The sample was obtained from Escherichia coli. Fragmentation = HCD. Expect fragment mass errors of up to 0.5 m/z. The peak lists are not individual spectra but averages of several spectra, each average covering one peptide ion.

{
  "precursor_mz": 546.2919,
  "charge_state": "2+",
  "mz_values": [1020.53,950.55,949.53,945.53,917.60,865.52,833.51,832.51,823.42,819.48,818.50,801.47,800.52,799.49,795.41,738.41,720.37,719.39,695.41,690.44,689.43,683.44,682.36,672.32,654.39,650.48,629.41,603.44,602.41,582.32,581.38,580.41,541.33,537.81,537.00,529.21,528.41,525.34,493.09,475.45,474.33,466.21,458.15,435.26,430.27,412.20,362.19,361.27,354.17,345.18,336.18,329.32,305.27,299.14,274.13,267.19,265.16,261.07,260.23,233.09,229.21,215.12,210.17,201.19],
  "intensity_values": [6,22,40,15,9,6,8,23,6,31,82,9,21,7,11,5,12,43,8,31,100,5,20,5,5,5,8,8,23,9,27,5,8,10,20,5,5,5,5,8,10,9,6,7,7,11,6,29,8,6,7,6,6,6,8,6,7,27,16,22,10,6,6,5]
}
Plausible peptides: {"AAMESGAITLK": "almost certain, 99%"}
Mods: none; Formula: C46H82N12O16S; Calculated mass: 1090.5692 Da; Source protein: Na(+)/H(+) antiporter NhaB (nhaB, P0AFA7)
Identified fragments:
y2: 260.23
b3: 274.13
y3: 361.27
y3 iso1: 362.19
y4: 474.33
y5-NH3: 528.41
b6-H2O: 529.21
y6: 602.41
y6 iso1: 603.44
y7-NH3: 672.32
y7: 689.43
y7 iso1: 690.44
y8-H2O: 800.52
y8: 818.50
y8 iso1: 819.48
b9: 832.51
b9 iso1: 833.51
b10: 945.53
y9: 949.53
y9 iso1: 950.55
y10: 1020.53